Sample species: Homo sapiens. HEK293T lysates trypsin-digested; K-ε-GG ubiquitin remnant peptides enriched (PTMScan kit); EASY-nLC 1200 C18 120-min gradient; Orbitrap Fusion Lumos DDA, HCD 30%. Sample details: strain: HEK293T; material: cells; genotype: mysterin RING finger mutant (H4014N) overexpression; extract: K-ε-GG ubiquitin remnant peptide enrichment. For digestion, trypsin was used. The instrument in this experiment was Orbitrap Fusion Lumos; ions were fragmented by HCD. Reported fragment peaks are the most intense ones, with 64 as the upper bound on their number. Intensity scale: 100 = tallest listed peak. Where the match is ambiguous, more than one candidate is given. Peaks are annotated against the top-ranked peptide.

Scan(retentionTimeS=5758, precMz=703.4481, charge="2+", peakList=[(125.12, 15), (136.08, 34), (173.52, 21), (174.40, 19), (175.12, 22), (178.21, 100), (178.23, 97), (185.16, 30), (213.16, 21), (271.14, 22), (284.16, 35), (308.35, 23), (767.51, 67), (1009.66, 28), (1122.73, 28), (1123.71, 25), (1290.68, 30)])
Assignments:
| m/z | ion |
|---|---|
| 175.12 | y1 +R |
| 767.51 | y7 |
| 1009.66 | y8 +K[GG] |
| 1122.73 | y9 +L |
| 284.16 | b3 +[Acetyl]-AAV |
First choice: [Acetyl]-AAVLK[GG]PVLLGLR
Estimated confidence: 90%
Theoretical neutral mass: 1404.8817 Da; Error: -0.0 ppm; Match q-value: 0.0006; Species: Homo sapiens; Measured neutral mass: 1404.882 Da